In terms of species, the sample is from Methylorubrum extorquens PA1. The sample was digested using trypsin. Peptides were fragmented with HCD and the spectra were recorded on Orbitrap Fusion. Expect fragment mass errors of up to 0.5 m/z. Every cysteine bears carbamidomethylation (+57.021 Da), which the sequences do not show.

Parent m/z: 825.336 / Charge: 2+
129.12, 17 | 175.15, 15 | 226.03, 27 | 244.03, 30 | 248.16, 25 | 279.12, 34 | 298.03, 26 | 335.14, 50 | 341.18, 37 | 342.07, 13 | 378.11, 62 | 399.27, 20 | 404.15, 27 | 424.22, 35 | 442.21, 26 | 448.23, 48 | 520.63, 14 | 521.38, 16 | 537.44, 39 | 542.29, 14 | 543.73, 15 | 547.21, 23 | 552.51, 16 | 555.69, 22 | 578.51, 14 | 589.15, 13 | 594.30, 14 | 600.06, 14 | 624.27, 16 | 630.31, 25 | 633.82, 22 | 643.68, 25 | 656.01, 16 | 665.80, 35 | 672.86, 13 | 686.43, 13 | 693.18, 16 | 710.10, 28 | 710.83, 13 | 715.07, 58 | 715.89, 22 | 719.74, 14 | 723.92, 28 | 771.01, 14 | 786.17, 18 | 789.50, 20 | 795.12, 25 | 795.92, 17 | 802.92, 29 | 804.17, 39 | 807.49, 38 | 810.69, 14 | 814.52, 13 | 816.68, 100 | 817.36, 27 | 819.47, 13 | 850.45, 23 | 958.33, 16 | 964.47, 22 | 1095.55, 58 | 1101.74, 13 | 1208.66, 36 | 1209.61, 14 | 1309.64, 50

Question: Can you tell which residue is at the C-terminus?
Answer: K, lysine.

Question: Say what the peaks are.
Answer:
129.12: y_1-18
244.03: y_2
341.18: b_2
404.15: y_3
424.22: b_3-18
442.21: b_3
537.44: b_4-18
686.43: b_5
723.92: y_12^2
816.68: prec-18^2
850.45: y_7
964.47: y_8
1095.55: y_9
1208.66: y_10
1209.61: y_10 M+1
1309.64: y_11

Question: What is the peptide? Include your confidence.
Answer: [+43.0058]-CHTIMNCANTCPK, probability 0.90

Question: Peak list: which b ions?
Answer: b2, b3 and b5.

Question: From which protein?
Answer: Succinate dehydrogenase iron-sulfur subunit (sdhB, Q84FZ2), residues 242 to 254.

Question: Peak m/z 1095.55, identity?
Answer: The peak at m/z 1095.55 is the ion y_9, which here means the last 9 residues (MNCANTCPK), charge 1+.